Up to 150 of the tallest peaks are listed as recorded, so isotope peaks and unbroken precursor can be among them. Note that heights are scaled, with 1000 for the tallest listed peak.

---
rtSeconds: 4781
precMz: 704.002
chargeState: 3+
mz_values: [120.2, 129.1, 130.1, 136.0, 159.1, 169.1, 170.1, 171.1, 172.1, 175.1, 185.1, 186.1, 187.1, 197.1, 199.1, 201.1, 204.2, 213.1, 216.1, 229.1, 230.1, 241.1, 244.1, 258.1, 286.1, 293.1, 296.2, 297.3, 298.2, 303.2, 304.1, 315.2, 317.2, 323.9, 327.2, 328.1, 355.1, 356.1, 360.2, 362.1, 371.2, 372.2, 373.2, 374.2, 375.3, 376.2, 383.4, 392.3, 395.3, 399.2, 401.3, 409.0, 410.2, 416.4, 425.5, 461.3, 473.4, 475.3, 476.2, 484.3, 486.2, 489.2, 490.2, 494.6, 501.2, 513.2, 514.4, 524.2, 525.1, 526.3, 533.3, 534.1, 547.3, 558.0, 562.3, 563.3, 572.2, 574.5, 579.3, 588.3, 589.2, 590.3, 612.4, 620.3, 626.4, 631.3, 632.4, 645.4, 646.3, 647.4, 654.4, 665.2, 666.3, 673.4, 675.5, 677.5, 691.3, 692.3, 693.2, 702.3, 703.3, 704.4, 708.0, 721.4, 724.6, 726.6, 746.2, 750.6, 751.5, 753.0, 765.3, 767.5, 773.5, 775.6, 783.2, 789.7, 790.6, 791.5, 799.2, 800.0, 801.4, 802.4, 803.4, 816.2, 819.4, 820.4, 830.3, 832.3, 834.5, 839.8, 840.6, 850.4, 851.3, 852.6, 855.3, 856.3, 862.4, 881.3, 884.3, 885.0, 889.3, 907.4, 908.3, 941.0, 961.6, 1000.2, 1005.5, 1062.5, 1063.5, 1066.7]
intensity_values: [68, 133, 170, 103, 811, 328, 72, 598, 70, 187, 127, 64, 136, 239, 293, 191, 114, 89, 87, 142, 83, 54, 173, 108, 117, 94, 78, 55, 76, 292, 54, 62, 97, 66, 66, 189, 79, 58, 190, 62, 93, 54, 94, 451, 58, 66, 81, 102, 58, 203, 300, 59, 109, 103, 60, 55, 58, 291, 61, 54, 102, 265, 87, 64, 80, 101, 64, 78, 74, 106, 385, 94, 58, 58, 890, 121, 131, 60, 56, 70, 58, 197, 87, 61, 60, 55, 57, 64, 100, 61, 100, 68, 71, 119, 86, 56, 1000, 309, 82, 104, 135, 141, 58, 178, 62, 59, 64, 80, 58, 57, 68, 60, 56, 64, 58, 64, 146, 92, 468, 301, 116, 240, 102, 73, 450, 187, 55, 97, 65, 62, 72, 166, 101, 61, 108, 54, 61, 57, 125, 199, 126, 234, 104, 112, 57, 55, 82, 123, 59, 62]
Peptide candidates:
- VVPVYETMEGWQESTAGAR (0.99)
PTMs: none; Theoretical neutral mass: 2108.9837 Da; Backbone bonds with an ion: 12 of 18; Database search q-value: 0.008; Measured neutral mass: 2108.984 Da
Matched peaks: 175.1 (y1); 303.2 (y3); 374.2 (y4); 475.3 (y5); 562.3 (y6); 691.3 (y7); 819.4 (y8); 410.2 (y8^2+); 1005.5 (y9); 1062.5 (y10); 199.1 (b2); 296.2 (b3); 395.3 (b4); 646.3 (b11^2+); 229.1 (y2-NH3); 286.1 (y3-NH3); 801.4 (y8-H2O); 171.1 (a2); 136.0 (imm. Y); 159.1 (imm. W); 375.3 (y4 isotope); 476.2 (y5 isotope); 563.3 (y6 isotope); 692.3 (y7 isotope); 820.4 (y8 isotope); 1063.5 (y10 isotope)

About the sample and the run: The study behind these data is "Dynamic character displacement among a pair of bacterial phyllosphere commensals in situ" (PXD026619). The study covers Rhizobium sp. Leaf68 and Sphingomonas sp. Leaf257. The protein sample was treated with trypsin for digestion. MS/MS on Orbitrap Fusion, fragmentation by HCD. The fragment scans are low resolution (about ±0.5 m/z).